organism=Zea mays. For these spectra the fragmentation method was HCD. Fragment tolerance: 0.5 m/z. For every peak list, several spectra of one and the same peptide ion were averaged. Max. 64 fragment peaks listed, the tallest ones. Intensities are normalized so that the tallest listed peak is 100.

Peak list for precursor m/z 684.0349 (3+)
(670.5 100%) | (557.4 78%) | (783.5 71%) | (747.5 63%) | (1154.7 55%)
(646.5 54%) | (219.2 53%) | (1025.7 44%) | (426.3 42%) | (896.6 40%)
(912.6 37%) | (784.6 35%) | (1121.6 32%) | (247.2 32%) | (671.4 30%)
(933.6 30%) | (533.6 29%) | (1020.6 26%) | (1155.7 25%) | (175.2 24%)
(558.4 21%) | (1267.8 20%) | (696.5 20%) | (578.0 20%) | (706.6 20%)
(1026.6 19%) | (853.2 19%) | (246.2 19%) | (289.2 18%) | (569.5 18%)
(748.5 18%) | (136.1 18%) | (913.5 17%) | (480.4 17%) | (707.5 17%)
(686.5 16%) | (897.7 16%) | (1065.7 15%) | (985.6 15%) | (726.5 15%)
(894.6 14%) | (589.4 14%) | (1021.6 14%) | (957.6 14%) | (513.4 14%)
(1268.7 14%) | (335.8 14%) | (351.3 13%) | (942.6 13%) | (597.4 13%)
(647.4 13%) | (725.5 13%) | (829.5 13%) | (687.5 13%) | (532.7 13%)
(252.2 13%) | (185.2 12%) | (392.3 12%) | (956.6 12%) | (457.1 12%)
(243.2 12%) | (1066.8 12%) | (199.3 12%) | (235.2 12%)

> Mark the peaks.
y1+ 175.2, y2+ 289.2, y3+ 426.3, y4+ 557.4, y5+ 670.5, y5++ 335.8, y7+ 896.6, y14++ 853.2, b2+ 247.2, b5+ 597.4, b6+ 696.5, b8+ 912.6, b8++ 457.1, b10+ 1154.7, b10++ 578.0, b13++ 747.5, a2+ 219.2, b7++ or y6++ 392.3, y8++ or b9++ 513.4, y6+ or b7+ 783.5, y8+ or b9+ 1025.7, y10+ or b11+ 1267.8, y4+ isotope 558.4, y5+ isotope 671.4, y7+ isotope 897.7, b8+ isotope 913.5, b10+ isotope 1155.7

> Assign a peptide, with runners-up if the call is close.
FVVHNVSELELLLMHNR
Probability: 0.99

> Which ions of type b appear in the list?
b2, b5, b6, b8, b10 and b13.

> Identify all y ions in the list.
y1, y2, y3, y4, y5, y7 and y14.

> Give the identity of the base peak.
What appears at m/z 670.5 is y5+, namely the last 5 residues (LMHNR), charge 1+.

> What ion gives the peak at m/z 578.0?
m/z 578.0 is due to b10++, that is, the first 10 residues (FVVHNVSELE), charge 2+.